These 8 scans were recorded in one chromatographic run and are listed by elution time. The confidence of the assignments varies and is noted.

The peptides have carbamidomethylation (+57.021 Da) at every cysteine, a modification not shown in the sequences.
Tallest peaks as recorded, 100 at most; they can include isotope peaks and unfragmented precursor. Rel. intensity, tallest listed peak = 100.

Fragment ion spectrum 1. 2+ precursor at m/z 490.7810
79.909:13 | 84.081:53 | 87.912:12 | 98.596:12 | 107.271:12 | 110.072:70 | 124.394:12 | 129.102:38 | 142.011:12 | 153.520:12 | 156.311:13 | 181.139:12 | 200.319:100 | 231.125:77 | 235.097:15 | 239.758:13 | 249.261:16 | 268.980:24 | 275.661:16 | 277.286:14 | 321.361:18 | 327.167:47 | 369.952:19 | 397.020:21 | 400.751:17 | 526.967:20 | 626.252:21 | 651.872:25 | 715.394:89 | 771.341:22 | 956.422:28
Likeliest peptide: KHPASAIEK
Match confidence: low
Other candidates: none
Assigned peaks: 84.081 Imm-K-NH3, 110.072 Imm-H, 129.102 y1-H2O, 715.394 y7

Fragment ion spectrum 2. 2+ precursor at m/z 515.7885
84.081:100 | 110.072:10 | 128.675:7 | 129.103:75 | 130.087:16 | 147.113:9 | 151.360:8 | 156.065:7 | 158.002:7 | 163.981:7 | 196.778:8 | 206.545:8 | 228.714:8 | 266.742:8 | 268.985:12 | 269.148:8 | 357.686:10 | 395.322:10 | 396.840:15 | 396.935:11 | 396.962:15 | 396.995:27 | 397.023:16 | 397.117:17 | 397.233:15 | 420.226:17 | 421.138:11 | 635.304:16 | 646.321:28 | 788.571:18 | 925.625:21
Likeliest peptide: KQKPESWK
Match confidence: low
Other candidates: none
Assigned peaks: 84.081 Imm-K-NH3, 129.103 y1-H2O, 130.087 y1-NH3, 147.113 y1, 420.226 y3, 646.321 y5

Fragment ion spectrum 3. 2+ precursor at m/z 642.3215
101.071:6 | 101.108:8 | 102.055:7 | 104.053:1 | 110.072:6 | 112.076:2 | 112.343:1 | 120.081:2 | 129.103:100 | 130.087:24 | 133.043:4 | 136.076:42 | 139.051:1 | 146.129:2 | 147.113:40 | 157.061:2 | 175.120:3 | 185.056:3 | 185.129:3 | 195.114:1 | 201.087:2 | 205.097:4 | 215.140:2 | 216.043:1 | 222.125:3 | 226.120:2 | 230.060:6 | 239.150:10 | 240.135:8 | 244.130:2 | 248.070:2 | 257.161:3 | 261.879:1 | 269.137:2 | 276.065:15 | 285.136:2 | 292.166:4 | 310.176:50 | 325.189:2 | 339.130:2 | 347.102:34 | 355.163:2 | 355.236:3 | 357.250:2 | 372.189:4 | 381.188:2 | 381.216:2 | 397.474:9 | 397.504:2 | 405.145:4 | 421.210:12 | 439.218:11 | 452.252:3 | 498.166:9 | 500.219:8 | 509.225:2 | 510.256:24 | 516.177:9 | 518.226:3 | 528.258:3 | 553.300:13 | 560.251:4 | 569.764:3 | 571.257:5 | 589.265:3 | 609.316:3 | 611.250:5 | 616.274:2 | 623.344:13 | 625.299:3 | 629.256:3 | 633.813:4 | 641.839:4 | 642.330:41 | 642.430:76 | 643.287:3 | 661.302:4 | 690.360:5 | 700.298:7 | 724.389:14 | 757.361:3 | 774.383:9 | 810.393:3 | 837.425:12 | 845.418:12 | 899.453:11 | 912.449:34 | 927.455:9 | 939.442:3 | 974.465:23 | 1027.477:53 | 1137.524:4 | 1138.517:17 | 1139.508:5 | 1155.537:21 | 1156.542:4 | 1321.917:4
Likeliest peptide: IREIM(ox)DAEYK
Match confidence: low
Other candidates: none
Assigned peaks: 101.108 Imm-K, 102.055 Imm-E, 104.053 Imm-M, 129.103 y1-H2O, 130.087 y1-NH3, 136.076 Imm-Y, 147.113 y1, 292.166 y2-H2O, 310.176 y2, 421.210 y3-H2O, 439.218 y3, 510.256 y4, 757.361 b6-NH3, 774.383 b6, 845.418 b7, 974.465 b8, 1137.524 b9

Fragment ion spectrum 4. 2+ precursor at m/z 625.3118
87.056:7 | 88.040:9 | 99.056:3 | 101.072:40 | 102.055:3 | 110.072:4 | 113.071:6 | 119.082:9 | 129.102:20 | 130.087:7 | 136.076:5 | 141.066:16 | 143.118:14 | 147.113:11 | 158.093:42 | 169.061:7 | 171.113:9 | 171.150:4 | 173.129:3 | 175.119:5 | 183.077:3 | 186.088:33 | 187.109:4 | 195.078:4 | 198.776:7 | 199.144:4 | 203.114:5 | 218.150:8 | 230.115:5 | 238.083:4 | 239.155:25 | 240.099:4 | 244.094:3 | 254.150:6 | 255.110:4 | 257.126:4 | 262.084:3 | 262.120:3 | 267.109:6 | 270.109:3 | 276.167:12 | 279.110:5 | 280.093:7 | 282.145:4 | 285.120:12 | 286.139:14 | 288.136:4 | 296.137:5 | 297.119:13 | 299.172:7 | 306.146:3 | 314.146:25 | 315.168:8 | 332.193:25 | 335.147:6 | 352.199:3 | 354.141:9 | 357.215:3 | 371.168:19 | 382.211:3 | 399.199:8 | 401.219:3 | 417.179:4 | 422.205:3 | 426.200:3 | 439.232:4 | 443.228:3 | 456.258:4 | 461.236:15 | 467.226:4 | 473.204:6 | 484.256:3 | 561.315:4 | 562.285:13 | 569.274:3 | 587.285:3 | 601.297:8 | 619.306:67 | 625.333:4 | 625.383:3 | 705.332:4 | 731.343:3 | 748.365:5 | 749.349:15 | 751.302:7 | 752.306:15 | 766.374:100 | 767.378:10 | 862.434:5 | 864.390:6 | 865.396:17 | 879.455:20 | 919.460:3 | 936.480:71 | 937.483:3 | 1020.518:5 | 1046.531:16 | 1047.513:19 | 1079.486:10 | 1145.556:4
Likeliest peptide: unidentified

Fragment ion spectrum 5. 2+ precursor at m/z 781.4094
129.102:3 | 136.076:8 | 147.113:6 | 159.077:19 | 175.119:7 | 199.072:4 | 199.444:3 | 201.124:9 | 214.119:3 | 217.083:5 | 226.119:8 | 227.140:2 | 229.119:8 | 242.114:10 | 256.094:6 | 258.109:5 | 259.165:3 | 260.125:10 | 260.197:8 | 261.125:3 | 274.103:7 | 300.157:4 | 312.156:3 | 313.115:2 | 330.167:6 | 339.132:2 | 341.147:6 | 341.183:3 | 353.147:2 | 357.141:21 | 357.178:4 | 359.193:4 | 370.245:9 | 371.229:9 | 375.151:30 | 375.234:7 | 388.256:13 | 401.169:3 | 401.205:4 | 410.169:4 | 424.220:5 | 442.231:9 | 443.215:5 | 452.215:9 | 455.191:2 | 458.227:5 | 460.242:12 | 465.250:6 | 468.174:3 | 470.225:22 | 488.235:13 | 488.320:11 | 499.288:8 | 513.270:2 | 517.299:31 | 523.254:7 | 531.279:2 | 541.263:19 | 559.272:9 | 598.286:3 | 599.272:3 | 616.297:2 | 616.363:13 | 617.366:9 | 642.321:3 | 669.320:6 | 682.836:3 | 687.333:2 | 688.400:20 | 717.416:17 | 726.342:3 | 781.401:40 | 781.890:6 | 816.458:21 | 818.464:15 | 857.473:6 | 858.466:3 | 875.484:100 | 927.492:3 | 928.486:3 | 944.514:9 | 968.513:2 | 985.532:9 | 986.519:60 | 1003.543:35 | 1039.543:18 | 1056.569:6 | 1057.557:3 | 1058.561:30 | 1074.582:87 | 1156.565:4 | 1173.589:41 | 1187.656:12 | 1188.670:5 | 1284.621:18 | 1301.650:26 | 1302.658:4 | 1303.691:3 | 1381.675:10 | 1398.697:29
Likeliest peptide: none found
Some peaks fit a peptide that may have been co-isolated: YPQDNQQAELSLR, 2+, precursor 781.38. Ions: 175.119 y1, 261.125 b2, 375.234 y3, 488.320 y4, 688.400 y6, 816.458 y7, 944.514 y8, 1058.561 y9, 1173.589 y10, 1301.650 y11, 1398.697 y12

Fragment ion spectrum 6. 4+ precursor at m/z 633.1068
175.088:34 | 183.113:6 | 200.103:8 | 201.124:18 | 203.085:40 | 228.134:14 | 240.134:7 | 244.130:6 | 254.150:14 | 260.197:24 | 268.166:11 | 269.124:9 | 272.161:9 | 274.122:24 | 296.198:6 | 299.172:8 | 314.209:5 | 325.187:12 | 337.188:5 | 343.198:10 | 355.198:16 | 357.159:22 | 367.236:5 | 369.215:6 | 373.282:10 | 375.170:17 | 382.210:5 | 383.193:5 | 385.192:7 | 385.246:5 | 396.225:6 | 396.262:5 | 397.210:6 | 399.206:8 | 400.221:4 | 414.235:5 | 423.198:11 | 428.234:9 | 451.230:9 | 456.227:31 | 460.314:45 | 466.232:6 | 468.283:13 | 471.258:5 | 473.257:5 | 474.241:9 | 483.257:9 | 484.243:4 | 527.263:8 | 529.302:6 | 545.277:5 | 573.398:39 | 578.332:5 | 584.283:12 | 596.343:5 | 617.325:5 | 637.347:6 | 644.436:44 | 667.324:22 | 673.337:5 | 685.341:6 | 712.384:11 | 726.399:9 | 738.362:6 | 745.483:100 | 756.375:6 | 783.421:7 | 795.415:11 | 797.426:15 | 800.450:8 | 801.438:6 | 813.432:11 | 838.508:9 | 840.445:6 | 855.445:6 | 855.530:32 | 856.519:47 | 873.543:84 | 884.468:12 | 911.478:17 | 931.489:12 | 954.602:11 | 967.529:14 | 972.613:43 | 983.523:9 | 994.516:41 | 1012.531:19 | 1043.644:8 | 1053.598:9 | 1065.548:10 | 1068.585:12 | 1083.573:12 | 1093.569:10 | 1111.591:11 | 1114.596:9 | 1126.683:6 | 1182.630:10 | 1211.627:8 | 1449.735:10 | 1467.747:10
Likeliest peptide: no peptide assigned
Some peaks fit a peptide that may have been co-isolated: MAATVAQKPGLMGQTAVQTAISILK, 4+, precursor 632.85. Ions: 203.085 b2, 260.197 y2, 274.122 b3, 373.282 y3, 375.170 b4, 460.314 y4, 474.241 b5, 545.277 b6, 573.398 y5, 644.436 y6, 673.337 b7, 745.483 y7, 873.543 y8, 972.613 y9, 1043.644 y10, 1068.585 b11

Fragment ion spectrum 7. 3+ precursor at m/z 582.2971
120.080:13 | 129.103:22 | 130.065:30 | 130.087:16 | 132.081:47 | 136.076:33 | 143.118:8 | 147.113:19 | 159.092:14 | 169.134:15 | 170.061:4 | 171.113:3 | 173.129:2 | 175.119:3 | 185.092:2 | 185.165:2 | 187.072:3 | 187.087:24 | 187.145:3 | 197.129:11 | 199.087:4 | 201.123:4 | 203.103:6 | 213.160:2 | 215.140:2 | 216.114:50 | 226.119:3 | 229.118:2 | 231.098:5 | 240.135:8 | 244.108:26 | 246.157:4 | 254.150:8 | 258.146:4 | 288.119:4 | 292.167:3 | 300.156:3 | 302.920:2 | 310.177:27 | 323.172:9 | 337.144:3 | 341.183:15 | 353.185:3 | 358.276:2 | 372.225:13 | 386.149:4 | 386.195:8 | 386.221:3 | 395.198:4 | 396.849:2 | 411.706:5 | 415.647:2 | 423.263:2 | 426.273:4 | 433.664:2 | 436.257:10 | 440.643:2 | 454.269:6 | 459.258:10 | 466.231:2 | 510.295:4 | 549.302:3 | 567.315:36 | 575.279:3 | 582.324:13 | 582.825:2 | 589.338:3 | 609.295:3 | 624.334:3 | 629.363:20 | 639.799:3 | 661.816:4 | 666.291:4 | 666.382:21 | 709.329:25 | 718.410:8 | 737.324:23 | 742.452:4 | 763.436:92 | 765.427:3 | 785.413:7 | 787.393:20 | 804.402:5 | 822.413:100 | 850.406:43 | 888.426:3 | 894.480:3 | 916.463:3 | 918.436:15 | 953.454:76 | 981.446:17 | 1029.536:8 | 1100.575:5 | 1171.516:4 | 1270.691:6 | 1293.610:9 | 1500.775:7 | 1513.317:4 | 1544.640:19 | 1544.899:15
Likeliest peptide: none found

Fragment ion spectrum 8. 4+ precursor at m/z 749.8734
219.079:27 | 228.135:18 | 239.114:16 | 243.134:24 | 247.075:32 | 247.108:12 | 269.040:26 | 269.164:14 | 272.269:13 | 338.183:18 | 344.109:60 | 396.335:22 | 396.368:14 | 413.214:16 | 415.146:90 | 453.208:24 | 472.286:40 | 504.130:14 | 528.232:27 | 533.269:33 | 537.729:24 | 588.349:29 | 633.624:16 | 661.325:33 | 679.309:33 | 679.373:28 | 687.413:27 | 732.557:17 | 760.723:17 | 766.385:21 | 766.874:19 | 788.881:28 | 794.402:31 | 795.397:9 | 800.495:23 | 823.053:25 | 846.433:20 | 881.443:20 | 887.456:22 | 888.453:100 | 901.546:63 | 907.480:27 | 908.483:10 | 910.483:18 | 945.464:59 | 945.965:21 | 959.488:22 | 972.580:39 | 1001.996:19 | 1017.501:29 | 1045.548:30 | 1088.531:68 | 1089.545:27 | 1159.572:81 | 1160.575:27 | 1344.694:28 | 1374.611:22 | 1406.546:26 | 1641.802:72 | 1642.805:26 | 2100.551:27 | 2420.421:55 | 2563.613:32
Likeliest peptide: no reliable match

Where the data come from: Experimental condition: organism: Treponema phagedenis; material: cell pellet. For digestion, trypsin was used. Tandem mass spectra were obtained on Q Exactive.